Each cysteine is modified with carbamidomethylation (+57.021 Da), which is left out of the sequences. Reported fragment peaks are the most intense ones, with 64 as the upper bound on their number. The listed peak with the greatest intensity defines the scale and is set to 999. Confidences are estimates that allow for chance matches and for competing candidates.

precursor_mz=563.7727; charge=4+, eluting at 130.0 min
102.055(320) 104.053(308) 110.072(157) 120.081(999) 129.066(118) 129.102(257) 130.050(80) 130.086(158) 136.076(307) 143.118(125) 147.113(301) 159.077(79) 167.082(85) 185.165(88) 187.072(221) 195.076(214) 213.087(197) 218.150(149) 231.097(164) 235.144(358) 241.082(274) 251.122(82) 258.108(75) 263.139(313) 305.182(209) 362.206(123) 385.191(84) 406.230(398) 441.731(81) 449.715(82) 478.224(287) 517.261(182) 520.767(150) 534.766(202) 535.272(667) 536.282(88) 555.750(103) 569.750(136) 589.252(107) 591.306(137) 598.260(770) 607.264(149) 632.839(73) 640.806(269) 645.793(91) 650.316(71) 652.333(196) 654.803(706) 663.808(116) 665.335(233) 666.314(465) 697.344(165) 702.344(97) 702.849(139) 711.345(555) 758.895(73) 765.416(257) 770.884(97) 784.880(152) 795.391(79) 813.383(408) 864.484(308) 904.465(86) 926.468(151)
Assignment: EEGEAFAREHGLIFMETSAK [99%]
Modifications: none
Elemental formula: C98H150N26O33S
Calculated monoisotopic mass: 2251.0579 Da
Mass error: +1.7 ppm
Backbone bonds with an ion: 11 of 19
Measured neutral mass: 2251.062 Da
Order not fixed by the main ion series: G3-E4, A5-G11
Interpreted peaks:
102.055(320)(a1) 104.053(308)(M immonium) 110.072(157)(H immonium) 120.081(999)(F immonium) 129.066(118)(n/a) 129.102(257)(y1-H2O) 130.050(80)(n/a) 130.086(158)(y1-NH3) 136.076(307)(n/a) 143.118(125)(n/a) 147.113(301)(y1) 159.077(79)(int SA) 167.082(85)(n/a) 185.165(88)(n/a) 187.072(221)(int EG) 195.076(214)(n/a) 213.087(197)(n/a) 218.150(149)(y2) 231.097(164)(a2) 235.144(358)(n/a) 241.082(274)(b2-H2O) 251.122(82)(n/a) 258.108(75)(int GEA) 263.139(313)(n/a) 305.182(209)(y3) 362.206(123)(n/a) 385.191(84)(n/a) 406.230(398)(y4) 441.731(81)(n/a) 449.715(82)(n/a) 478.224(287)(n/a) 517.261(182)(y5-H2O) 520.767(150)(n/a) 534.766(202)(n/a) 535.272(667)(y5) 536.282(88)(n/a) 555.750(103)(n/a) 569.750(136)(b10-H2O^2+) 589.252(107)(n/a) 591.306(137)(n/a) 598.260(770)(b11-H2O^2+) 607.264(149)(b11^2+) 632.839(73)(n/a) 640.806(269)(n/a) 645.793(91)(n/a) 650.316(71)(n/a) 652.333(196)(n/a) 654.803(706)(b12-H2O^2+) 663.808(116)(b12^2+) 665.335(233)(y18^3+) 666.314(465)(y6) 697.344(165)(n/a) 702.344(97)(n/a) 702.849(139)(n/a) 711.345(555)(b13-H2O^2+) 758.895(73)(n/a) 765.416(257)(n/a) 770.884(97)(n/a) 784.880(152)(b14-H2O^2+) 795.391(79)(n/a) 813.383(408)(y7) 864.484(308)(n/a) 904.465(86)(y16^2+) 926.468(151)(y8)

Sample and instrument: The sample under study is from Homo sapiens. The sample: method: Q Exactive, LC-MS/MS. Digestion enzyme: trypsin. The spectra were recorded with HCD fragmentation.